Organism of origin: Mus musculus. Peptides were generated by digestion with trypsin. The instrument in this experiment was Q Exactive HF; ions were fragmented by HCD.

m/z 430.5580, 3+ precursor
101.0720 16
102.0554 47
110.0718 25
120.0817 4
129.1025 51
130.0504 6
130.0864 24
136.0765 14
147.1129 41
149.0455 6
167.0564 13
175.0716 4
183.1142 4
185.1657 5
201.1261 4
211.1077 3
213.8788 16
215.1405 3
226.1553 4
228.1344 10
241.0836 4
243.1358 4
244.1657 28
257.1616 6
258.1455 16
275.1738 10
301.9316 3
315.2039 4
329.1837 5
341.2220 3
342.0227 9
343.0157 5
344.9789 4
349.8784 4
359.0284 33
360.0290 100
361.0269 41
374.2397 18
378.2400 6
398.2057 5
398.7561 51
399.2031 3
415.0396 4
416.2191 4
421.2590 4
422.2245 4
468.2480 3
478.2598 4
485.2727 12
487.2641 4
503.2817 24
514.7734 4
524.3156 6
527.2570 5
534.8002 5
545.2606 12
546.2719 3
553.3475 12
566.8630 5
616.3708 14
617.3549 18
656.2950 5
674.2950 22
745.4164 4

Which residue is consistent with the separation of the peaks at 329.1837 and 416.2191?
Gap 87.0354: serine (S), residue mass 87.0320.

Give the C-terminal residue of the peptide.
Lysine, K.

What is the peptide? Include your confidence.
* KAESEELEVQK - confident, 99%

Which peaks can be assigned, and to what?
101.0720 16 imm(Q)
102.0554 47 imm(E)
110.0718 25 n/a
120.0817 4 n/a
129.1025 51 y1-18
130.0504 6 n/a
130.0864 24 y1-17
136.0765 14 n/a
147.1129 41 y1
149.0455 6 n/a
167.0564 13 n/a
175.0716 4 n/a
183.1142 4 b2-17
185.1657 5 n/a
201.1261 4 n/a
211.1077 3 n/a
213.8788 16 n/a
215.1405 3 n/a
226.1553 4 n/a
228.1344 10 n/a
241.0836 4 n/a
243.1358 4 y4-18(2+)
244.1657 28 n/a
257.1616 6 y2-18
258.1455 16 y2-17
275.1738 10 y2
301.9316 3 n/a
315.2039 4 n/a
329.1837 5 b3
341.2220 3 n/a
342.0227 9 n/a
343.0157 5 n/a
344.9789 4 n/a
349.8784 4 n/a
359.0284 33 n/a
360.0290 100 n/a
361.0269 41 n/a
374.2397 18 y3
378.2400 6 n/a
398.2057 5 b4-18
398.7561 51 n/a
399.2031 3 n/a
415.0396 4 n/a
416.2191 4 b4
421.2590 4 n/a
422.2245 4 n/a
468.2480 3 n/a
478.2598 4 n/a
485.2727 12 y4-18
487.2641 4 n/a
503.2817 24 y4
514.7734 4 n/a
524.3156 6 n/a
527.2570 5 b5-18
534.8002 5 n/a
545.2606 12 b5
546.2719 3 n/a
553.3475 12 n/a
566.8630 5 n/a
616.3708 14 y5
617.3549 18 n/a
656.2950 5 b6-18
674.2950 22 b6
745.4164 4 y6

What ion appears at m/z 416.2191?
m/z 416.2191: b4, the first 4 residues (KAES), charge 1+.

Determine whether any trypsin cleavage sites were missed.
1, namely after K1.

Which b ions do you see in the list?
b3, b4, b5 and b6.